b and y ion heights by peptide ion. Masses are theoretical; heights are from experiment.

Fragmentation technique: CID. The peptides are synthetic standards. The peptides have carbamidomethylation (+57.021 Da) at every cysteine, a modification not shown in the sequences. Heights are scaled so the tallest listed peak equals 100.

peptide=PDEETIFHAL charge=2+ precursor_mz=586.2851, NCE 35
203.139 5 y2
213.087 15 b2
340.198 19 y3
342.130 13 b3
471.172 34 b4
480.245 2 y8²⁺
485.219 73 b8²⁺
487.266 44 y4
520.738 100 b9²⁺
572.220 13 b5
600.350 18 y5
685.304 16 b6
701.398 29 y6
830.441 16 y7
832.372 11 b7
959.483 26 y8
969.431 11 b8
1040.468 3 b9
1074.510 14 y9

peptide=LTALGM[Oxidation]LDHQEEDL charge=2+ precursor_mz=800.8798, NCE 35
247.129 2 y2
286.176 1 b3
376.171 2 y3
399.260 2 b4
456.282 2 b5
601.753 2 y10²⁺
603.317 2 b6
613.298 5 b11²⁺
633.273 2 y5
658.295 4 y11²⁺
677.819 28 b12²⁺
693.814 6 y12²⁺
716.401 3 b7
735.332 100 b13²⁺
744.338 2 y13²⁺
770.332 8 y6
831.428 3 b8
885.358 4 y7
968.487 2 b9
998.443 3 y8
1096.546 3 b10
1145.478 2 y9
1202.499 10 y10
1225.588 9 b11
1315.583 1 y11
1354.631 5 b12
1386.621 2 y12

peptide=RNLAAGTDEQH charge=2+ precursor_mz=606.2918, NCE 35
271.151 1 b2
284.135 3 y2
384.235 4 b3
413.178 9 y3
455.272 17 b4
464.728 2 b9²⁺
526.310 19 b5
528.205 7 y4
528.757 3 b10²⁺
583.331 18 b6
629.253 2 y5
684.379 10 b7
686.274 12 y6
757.311 10 y7
799.406 54 b8
828.348 5 y8
928.448 46 b9
941.432 2 y9
1055.475 3 y10
1056.507 100 b10

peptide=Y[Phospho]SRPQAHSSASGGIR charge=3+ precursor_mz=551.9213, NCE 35
175.119 4 y1
201.627 1 y4²⁺
244.089 1 b3²⁺
331.069 3 b2
345.224 4 y3
356.644 2 b5²⁺
367.693 1 y8²⁺
392.163 2 b6²⁺
402.246 13 y4
436.223 19 y9²⁺
460.692 51 b7²⁺
471.741 12 y10²⁺
487.170 24 b3
489.278 39 y5
504.208 56 b8²⁺
535.771 8 y11²⁺
547.724 4 b9²⁺
560.315 25 y6
583.243 7 b10²⁺
584.223 16 b4
626.759 5 b11²⁺
647.347 61 y7
655.270 1 b12²⁺
662.347 3 y13²⁺
683.780 12 b13²⁺
705.863 2 y14²⁺
712.281 12 b5
734.379 100 y8
740.322 6 b14²⁺
783.319 44 b6
871.438 6 y9
920.377 4 b7

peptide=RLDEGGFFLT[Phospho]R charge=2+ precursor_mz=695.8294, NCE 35
270.192 12 b2
286.145 4 b5²⁺
314.656 3 b6²⁺
356.133 7 y2
385.219 100 b3
388.190 1 b7²⁺
410.691 11 y6²⁺
439.202 4 y7²⁺
461.725 6 b8²⁺
469.217 15 y3
503.723 10 y8²⁺
514.262 63 b4
518.267 9 b9²⁺
561.237 11 y9²⁺
571.283 23 b5
608.774 26 b10²⁺
616.285 32 y4
617.779 39 y10²⁺
628.305 24 b6
763.354 8 y5
775.373 25 b7
820.375 4 y6
877.397 50 y7
922.442 14 b8
1006.439 32 y8
1035.526 37 b9
1121.466 12 y9
1216.540 5 b10
1234.550 5 y10

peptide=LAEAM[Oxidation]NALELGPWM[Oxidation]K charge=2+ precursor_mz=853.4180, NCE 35
294.148 5 y2
314.171 2 b3
385.208 2 b4
480.228 2 y3
532.244 4 b5
577.280 49 y4
634.302 100 y5
646.286 6 b6
661.318 2 y11²⁺
696.836 7 y12²⁺
717.324 11 b7
747.386 48 y6
761.357 9 y13²⁺
796.876 3 y14²⁺
830.408 17 b8
876.428 39 y7
959.450 23 b9
989.512 32 y8
1060.550 12 y9
1072.534 46 b10
1129.556 24 b11
1174.593 18 y10
1321.628 9 y11
1392.665 5 y12
1412.688 4 b13
1559.723 4 b14